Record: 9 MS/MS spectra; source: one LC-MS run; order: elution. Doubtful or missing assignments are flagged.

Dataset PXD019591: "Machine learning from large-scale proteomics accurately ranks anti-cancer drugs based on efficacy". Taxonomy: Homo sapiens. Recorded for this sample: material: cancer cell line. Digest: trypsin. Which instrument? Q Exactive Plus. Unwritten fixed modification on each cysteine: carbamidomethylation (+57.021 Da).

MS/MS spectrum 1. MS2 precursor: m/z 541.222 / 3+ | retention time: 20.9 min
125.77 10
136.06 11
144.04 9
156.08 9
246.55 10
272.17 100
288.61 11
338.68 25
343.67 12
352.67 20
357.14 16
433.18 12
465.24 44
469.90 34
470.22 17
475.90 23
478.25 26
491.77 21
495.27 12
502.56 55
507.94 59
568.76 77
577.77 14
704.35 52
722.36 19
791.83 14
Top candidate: SPRPGSS[Phospho]APEHS[Phospho]PR (prob. 35%) / SPRPGS[Phospho]SAPEHS[Phospho]PR (prob. 30%) / S[Phospho]PRPGSSAPEHS[Phospho]PR (prob. 25%)
Localization is not certain.
Assignments (first sequence): y2 (272.17); y4^2 (288.61); y6-H3PO4^2 (352.67); y4-H3PO4 (478.25); b5 (495.27); y6-H3PO4 (704.35); b8-H3PO4 (722.36)

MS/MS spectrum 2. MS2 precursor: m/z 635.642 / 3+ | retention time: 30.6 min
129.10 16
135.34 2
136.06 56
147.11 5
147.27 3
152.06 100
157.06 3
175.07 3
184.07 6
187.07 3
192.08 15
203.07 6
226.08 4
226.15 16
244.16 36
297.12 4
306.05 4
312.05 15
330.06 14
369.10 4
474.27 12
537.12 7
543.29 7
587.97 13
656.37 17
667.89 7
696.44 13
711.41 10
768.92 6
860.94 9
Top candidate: NS[Phospho]SDSAIDNPKPNKLPK (prob. 75%) / NSS[Phospho]DSAIDNPKPNKLPK (prob. 15%)
Localization is not certain.
Assignments (first sequence): y1-H2O (129.10); y1 (147.11); b2-H3PO4 (184.07); y2-H2O (226.15); y2 (244.16); y12^2 (667.89); y6 (696.44); y13^2 (711.41); y14^2 (768.92)

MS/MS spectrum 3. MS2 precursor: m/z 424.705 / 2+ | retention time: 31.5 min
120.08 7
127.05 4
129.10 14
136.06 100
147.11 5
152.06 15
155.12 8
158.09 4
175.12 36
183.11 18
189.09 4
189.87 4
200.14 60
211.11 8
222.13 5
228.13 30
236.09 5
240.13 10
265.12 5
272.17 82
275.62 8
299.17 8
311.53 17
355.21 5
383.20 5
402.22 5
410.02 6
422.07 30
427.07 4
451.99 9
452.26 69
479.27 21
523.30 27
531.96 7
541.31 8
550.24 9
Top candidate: NLAPT[Phospho]PR (prob. 99%)
Chemical formula: C33H58N11O13P; Matched intensity: 52%; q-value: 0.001
Assignments: y1-NH3 (158.09); y1 (175.12); a2 (200.14); b2-NH3 (211.11); b2 (228.13); y2 (272.17); y4^2 (275.62); b3 (299.17); y3-H3PO4 (355.21); y4-H3PO4 (452.26); y5-H3PO4 (523.30); y4 (550.24)

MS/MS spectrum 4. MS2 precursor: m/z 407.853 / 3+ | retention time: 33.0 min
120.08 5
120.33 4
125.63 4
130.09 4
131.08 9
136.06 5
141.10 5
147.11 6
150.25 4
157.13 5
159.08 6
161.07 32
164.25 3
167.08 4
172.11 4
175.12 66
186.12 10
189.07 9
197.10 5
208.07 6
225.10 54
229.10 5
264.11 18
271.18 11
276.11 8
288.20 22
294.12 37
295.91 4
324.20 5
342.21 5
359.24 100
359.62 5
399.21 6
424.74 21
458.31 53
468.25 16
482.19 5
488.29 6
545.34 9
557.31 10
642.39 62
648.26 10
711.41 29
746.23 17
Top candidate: GMSHS[Phospho]PSVALR (prob. 98%)
Chemical formula: C47H81N16O18PS; Matched intensity: 72%
Assignments: a2 (161.07); y1 (175.12); b2 (189.07); int(SH-CO) (197.10); int(SH) (225.10); y2-NH3 (271.18); y2 (288.20); y3-NH3 (342.21); y3 (359.24); y8-H3PO4^2 (424.74); y4 (458.31); y9-H3PO4^2 (468.25); b5-H3PO4 (482.19); y5 (545.34); y6 (642.39); y7-H3PO4 (711.41); b7-H2O (746.23)

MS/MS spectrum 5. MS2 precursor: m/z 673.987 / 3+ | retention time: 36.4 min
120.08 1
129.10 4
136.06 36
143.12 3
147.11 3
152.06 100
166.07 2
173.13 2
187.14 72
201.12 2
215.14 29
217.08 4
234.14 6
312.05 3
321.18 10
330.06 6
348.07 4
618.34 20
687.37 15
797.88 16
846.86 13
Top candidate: TLLSESSSQSSKS[Phospho]PSLSSK (prob. 70%) / none of these (prob. 30%)
Assignments: y1-H2O (129.10); y1 (147.11); int(LS-CO) (173.13); a2 (187.14); int(LS) (201.12); b2 (215.14); int(SE) (217.08); y2 (234.14); y3 (321.18); y6 (618.34); y7-H3PO4 (687.37); y16-H3PO4^2 (797.88); y16^2 (846.86)

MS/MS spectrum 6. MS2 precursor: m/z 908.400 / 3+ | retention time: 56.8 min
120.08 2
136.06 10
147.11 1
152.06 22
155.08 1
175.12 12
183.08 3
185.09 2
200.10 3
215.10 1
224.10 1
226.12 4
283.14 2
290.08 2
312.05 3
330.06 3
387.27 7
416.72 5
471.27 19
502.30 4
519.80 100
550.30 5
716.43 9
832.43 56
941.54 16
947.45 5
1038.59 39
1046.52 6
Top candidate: VDENENCSSLGS[Phospho]PSEPPQTLDLVR (prob. 65%) / VDENENCSSLGSPS[Phospho]EPPQTLDLVR (prob. 10%) / VDENENCSS[Phospho]LGSPSEPPQTLDLVR (prob. 10%) / VDENENCS[Phospho]SLGSPSEPPQTLDLVR (prob. 5%)
Localization is not certain.
Assignments (first sequence): y1 (175.12); int(PS) (185.09); b2 (215.10); int(PQ) (226.12); y3 (387.27); y8^2 (471.27); y4 (502.30); y9^2 (519.80); y6 (716.43); y8 (941.54); y9 (1038.59)

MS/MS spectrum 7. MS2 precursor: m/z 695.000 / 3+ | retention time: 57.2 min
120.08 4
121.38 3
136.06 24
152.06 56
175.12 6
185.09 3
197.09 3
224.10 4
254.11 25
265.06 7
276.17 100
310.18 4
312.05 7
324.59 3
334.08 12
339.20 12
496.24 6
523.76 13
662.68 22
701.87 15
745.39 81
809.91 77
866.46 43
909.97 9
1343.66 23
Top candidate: S[Phospho]PSLESLSRPPSLGFGDTR (prob. 90%)
Chemical formula: C86H140N25O33P; Matched intensity: 71%; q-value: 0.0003
Assignments: imm F (120.08); y1 (175.12); int(PS) (185.09); b3-H3PO4 (254.11); b2 (265.06); y2 (276.17); b3-H2O (334.08); b5-H3PO4 (496.24); y10^2 (523.76); y13^2 (701.87); y14^2 (745.39); y15^2 (809.91); y16^2 (866.46); y17^2 (909.97)

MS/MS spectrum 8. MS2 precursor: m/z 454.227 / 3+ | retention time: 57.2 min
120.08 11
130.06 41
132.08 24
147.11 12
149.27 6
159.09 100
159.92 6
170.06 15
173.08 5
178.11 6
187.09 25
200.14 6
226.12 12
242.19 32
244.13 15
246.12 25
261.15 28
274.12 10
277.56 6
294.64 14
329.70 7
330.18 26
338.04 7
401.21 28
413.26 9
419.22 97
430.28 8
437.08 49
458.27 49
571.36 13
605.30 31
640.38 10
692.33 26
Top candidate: KLS[Phospho]FLSWGTNK (prob. 99%)
Chemical formula: C60H94N15O19P; Matched intensity: 65%; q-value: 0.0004
Assignments: imm F (120.08); y1 (147.11); imm W (159.09); b2 (242.19); y2-NH3 (244.13); int(SW-CO) (246.12); y2 (261.15); int(SW) (274.12); y5-NH3^2 (294.64); b6-H3PO4^2 (329.70); y4-H2O (401.21); y4 (419.22); b4-H3PO4 (458.27); b5-H3PO4 (571.36); y5 (605.30); y6 (692.33)

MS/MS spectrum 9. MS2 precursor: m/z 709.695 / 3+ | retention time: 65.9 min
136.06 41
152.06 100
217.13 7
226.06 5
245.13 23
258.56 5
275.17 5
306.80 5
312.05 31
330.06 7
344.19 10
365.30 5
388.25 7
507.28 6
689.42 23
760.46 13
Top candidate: LSPFVLSAGSGS[Phospho]PSATSILQK (prob. 65%) / LS[Phospho]PFVLSAGSGSPSATSILQK (prob. 10%) / none of these (prob. 25%)
Localization is not certain.
Assignments (first sequence): y2 (275.17); y3 (388.25); y10-H3PO4^2 (507.28); y6 (689.42); y7 (760.46)